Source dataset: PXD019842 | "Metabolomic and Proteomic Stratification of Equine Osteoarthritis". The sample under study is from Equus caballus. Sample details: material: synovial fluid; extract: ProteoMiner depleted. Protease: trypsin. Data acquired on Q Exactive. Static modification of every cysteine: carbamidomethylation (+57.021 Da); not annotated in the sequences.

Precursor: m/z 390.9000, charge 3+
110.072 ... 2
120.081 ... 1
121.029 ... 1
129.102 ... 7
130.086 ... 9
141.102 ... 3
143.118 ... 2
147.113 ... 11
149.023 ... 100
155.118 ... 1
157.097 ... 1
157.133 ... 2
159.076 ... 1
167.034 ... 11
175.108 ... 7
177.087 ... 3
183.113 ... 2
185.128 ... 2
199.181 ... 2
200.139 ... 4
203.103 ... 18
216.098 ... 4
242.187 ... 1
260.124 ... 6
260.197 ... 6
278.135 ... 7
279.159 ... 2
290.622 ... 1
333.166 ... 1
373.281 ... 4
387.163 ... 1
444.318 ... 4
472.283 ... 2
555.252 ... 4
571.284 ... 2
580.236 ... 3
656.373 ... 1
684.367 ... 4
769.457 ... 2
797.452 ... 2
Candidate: NLDRDIALLK [99%]
PTMs: none | Formula: C51H91N15O16 | Monoisotopic mass: 1169.6768 Da | Precursor mass error: +1.2 ppm | Bond coverage: 5 of 9 | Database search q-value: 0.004 | Measured neutral mass: 1169.678 Da | Peptide ends: one end was not made by the enzyme | Order not fixed by the main ion series: N1-L2, D3-I6
Explained peaks: 147.113 (y1), 260.197 (y2), 373.281 (y3), 444.318 (y4), 472.283 (y8^2), 129.102 (y1-H2O), 130.086 (y1-NH3), 242.187 (y2-H2O), 200.139 (a2)